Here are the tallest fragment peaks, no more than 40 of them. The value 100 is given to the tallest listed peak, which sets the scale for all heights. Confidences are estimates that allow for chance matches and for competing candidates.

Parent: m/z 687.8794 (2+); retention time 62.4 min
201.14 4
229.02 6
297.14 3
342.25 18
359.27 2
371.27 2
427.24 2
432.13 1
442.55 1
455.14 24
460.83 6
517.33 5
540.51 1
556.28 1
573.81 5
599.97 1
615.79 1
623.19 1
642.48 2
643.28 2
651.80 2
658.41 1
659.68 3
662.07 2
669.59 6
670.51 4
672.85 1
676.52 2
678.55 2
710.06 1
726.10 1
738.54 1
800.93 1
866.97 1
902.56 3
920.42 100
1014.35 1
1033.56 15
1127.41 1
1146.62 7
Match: DILLPFEDALTK (99%)
Monoisotopic mass: 1373.7442 Da | Precursor mass error: +0.0 ppm | Matched intensity: 79% | Cleavages seen: 3 of 11 | Precursor neutral mass: 1373.744 Da
Marked peaks:
201.14 → a2
229.02 → b2
342.25 → b3
427.24 → a4
455.14 → b4
460.83 → y8 2+
517.33 → y9 2+
573.81 → y10 2+
902.56 → y8-H2O
920.42 → y8
1033.56 → y9
1146.62 → y10

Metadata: The sample was prepared from Verticillium longisporum. Conditions of this sample: strain: Vl43; material: culture supernatant (exoproteome); medium: simulated xylem medium; time: 4 days in test medium after 4 days pre-culture. Digestion protease: trypsin. Instrument = LTQ Orbitrap Velos; fragmentation = CID. Fragment tolerance: 0.5 m/z.